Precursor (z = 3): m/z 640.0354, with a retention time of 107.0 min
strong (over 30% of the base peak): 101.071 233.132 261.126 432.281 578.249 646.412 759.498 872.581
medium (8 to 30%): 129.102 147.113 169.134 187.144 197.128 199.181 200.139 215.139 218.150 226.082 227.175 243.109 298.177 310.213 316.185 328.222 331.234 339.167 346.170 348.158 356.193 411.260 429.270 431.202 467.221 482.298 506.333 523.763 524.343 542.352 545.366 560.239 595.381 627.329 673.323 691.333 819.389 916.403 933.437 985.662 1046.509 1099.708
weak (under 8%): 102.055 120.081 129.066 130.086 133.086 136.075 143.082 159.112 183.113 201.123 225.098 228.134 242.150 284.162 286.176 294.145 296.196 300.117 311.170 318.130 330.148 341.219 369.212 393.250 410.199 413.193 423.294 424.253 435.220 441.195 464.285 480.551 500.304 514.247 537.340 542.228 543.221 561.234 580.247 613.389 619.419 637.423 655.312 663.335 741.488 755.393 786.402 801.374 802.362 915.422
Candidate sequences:
1. M[Oxidation]LSTEIQNLILTITLAK (99%)
Modifications: oxidation on M1
Formula: C85H152N20O27S
Calculated mass: 1917.0857 Da
Precursor mass error: -0.7 ppm
Explained intensity: 74%
Backbone bonds with an ion: 14 of 16
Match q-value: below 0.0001
Residues whose order the peaks leave open: M1-L2, T4-E5
Ions assigned:
ion	m/z
y1	147.113
y2	218.150
y3	331.234
y4	432.281
y5	545.366
y6	646.412
y7	759.498
y8	872.581
y9	985.662
y10	1099.708
b2	261.126
b3	348.158
b5	578.249
b6	691.333
b7	819.389
b8	933.437
b9	1046.509
y1-H2O	129.102
y1-NH3	130.086
y2-H2O	200.139
y2-NH3	201.123
y7-H2O	741.488
b2-CH4SO	197.128
b3-CH4SO	284.162
b3-H2O	330.148
b5-CH4SO	514.247
b5-H2O	560.239
b6-CH4SO	627.329
b6-H2O	673.323
b7-CH4SO	755.393
b7-H2O	801.374
b7-NH3	802.362
b8-H2O	915.422
b8-NH3	916.403
a2	233.132
a6	663.335
int LT-CO	187.144
int LI-CO	199.181
int LT	215.139
int LI	227.175
int NL	228.134
int IQ	242.150
int QN	243.109
int TLA	286.176
int TIT-H2O	298.177
int STE-H2O	300.117
int ILT-H2O	310.213
int TIT	316.185
int STE	318.130
int ILT	328.222
int NLI	341.219
int IQN	356.193
int LTIT	429.270
immonium Q	101.071
immonium E	102.055

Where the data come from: organism=Drosophila melanogaster. Proteins were digested with trypsin. Data were collected with HCD fragmentation on Q Exactive.